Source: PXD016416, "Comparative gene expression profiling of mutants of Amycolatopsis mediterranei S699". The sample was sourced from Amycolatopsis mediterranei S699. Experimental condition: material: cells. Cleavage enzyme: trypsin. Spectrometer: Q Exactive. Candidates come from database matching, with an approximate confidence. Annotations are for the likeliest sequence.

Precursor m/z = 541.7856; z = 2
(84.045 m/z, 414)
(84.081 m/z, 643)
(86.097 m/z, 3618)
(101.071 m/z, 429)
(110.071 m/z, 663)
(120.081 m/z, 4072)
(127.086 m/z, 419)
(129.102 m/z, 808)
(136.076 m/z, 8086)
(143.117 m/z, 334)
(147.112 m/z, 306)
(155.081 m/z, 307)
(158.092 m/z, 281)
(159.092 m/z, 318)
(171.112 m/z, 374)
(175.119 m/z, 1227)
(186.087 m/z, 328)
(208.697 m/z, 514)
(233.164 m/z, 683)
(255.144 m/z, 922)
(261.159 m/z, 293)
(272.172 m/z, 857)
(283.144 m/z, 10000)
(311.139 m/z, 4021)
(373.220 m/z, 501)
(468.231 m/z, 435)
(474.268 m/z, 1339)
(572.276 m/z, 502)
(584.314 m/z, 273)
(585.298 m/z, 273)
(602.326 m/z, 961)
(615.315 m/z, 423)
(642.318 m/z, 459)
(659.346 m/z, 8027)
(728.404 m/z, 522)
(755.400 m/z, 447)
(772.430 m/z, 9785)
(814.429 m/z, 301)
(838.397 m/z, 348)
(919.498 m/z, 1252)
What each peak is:
  175.119 y1 +R
  272.172 y2 +P
  373.220 y3 +T
  474.268 y4 +T
  602.326 y5 +Q
  659.346 y6 +G
  772.430 y7 +L
  919.498 y8 +F
  311.139 b2 +YF
  158.092 y1-NH3
  255.144 y2-NH3
  584.314 y5-H2O
  585.298 y5-NH3
  642.318 y6-NH3
  755.400 y7-NH3
  283.144 a2
  143.117 LG-CO internal
  171.112 LG internal
  186.087 GQ internal
  233.164 FL-CO internal
  261.159 FL internal
  84.045 Imm-Q-NH3
  86.097 Imm-L/I
  101.071 Imm-Q
  120.081 Imm-F
  136.076 Imm-Y
Candidates, best first: {"YFLGQTTPR": "99%"}
PTMs: none
Mass error: +0.9 ppm
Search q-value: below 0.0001
Source protein: Beta-lactamase-like protein (RAM_03795, A0A9R0U662)
Protein positions: 179-187
Measured neutral mass: 1081.557 Da
Stretches of unproven order: none